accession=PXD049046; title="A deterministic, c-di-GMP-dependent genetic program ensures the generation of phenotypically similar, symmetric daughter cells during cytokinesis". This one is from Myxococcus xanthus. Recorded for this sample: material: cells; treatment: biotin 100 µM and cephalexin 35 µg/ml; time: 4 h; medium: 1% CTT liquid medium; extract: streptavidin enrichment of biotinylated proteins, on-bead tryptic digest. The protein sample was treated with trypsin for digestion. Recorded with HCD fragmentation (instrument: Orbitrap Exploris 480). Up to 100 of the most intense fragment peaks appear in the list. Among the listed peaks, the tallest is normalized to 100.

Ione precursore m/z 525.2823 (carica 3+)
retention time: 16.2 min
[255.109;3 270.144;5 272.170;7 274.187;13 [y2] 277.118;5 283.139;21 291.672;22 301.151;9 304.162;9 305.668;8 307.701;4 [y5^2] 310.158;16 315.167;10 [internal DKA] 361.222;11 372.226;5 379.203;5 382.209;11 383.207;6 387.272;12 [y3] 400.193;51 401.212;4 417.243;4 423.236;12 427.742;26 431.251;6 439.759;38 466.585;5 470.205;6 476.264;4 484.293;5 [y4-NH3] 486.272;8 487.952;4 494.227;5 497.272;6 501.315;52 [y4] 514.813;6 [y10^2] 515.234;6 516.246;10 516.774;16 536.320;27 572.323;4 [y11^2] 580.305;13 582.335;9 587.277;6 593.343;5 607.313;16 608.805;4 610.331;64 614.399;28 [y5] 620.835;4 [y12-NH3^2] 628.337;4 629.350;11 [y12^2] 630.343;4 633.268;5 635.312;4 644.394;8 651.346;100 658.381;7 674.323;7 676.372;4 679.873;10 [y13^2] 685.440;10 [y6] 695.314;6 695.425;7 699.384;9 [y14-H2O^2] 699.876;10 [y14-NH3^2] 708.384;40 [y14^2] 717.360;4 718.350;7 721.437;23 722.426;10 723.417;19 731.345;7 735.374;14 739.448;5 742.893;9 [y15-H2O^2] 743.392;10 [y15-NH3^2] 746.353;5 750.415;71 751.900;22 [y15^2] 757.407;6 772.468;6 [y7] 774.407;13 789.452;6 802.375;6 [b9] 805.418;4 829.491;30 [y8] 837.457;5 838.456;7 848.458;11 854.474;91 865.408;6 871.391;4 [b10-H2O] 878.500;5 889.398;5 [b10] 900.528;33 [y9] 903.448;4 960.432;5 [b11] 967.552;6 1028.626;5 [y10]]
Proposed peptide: ASGTNDKAGSALNLVR, very strong, 99%
PTMs: none | Intensity explained: 27% | Bonds covered: 14 of 15 | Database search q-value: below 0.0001 | Residues the ladder does not order: V15-R16
Likely also present: GDKVDITFR/2 at m/z 525.78, with b3 = 301.151, y3 = 423.236, y4 = 536.320, y5 = 651.346, y6 = 750.415